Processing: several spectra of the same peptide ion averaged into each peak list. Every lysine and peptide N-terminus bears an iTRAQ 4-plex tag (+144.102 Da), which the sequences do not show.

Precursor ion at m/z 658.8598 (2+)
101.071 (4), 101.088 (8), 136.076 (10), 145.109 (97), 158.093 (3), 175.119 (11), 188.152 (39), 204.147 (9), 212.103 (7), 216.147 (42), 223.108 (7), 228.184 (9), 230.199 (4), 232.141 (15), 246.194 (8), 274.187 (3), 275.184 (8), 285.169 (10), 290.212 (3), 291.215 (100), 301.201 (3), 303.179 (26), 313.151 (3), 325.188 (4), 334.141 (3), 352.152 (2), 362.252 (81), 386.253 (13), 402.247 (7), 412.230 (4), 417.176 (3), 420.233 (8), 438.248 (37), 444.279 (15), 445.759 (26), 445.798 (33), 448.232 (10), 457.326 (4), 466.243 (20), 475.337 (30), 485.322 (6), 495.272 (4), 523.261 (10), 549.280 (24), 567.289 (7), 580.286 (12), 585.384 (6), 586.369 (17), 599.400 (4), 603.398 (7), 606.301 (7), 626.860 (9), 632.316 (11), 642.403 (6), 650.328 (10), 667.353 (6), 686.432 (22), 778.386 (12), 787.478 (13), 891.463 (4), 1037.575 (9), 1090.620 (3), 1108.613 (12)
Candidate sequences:
- ASYTM[Oxidation]QLAK	very high
Modified residues: oxidation on M5
Molecular formula: C52[13C]6H97N13[15N]2O17S
Intensity explained: 70%
Cleavages seen: 8 of 8
Taxon: Arabidopsis thaliana
Residues whose order the peaks leave open: none
Matched peaks: y1 at 291.215, y2 at 362.252, y3 at 475.337, y4 at 603.398, b1 at 216.147, b2 at 303.179, b3 at 466.243, b4 at 567.289, y1-NH3 at 274.187, y3-H2O at 457.326, y4-H2O at 585.384, y4-NH3 at 586.369, y5-CH4SO at 686.432, y6-CH4SO at 787.478, y8-CH4SO at 1037.575, b2-H2O at 285.169, b3-H2O at 448.232, b4-H2O at 549.280, b5-CH4SO at 650.328, b6-CH4SO at 778.386, b7-CH4SO at 891.463, a1 at 188.152, a2 at 275.184, a3 at 438.248, p-CH4SO^2+ at 626.860, internal SYT-H2O at 334.141, internal SYT at 352.152, immonium Q at 101.071, immonium Y at 136.076, intact tag at 145.109

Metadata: Origin (species): Arabidopsis thaliana. The technique used to fragment the peptides was HCD.